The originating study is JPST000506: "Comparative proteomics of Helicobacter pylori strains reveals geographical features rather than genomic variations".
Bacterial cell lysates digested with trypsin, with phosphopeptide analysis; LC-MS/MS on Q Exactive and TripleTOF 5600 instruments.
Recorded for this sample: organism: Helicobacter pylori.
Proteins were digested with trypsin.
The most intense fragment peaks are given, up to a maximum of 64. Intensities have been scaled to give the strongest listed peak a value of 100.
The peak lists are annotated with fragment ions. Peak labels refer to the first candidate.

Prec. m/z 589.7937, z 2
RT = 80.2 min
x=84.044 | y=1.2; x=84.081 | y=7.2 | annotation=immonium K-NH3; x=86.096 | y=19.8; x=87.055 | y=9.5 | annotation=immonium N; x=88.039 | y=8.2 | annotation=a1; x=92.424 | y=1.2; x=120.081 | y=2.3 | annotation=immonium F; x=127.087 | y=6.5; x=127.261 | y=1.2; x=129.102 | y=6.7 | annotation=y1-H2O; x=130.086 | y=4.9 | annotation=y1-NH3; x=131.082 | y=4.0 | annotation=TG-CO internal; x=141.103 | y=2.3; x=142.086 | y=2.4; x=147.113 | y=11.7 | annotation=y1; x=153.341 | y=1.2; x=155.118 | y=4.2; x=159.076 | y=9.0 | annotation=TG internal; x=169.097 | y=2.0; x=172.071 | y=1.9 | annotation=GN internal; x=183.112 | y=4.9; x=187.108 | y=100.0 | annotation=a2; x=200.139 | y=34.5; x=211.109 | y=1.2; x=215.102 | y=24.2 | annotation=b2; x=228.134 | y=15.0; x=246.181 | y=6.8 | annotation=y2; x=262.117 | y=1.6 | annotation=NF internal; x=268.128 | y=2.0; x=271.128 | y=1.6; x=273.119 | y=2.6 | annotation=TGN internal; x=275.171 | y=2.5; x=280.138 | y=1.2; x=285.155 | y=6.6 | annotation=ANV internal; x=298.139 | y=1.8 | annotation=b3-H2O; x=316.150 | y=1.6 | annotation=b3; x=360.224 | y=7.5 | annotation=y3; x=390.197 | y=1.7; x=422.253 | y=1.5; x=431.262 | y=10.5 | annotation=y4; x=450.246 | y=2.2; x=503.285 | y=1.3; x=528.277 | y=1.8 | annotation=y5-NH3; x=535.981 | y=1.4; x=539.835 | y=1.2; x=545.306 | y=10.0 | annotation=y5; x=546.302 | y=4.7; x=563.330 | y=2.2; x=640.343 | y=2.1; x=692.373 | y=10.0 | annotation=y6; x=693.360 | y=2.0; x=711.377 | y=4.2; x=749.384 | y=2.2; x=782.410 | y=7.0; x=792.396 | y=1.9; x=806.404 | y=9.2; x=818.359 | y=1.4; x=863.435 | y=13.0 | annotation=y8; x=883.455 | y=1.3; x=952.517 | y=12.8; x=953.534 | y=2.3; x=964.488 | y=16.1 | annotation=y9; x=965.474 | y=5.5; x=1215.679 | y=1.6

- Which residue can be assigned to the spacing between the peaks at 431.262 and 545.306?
  The peaks are 114.044 apart, matching asparagine (N) with residue mass 114.043.

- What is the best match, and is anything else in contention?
  DVTGNFNANVK, almost certain, 99%

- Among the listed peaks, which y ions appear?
  y1, y2, y3, y4, y5, y6, y8 and y9.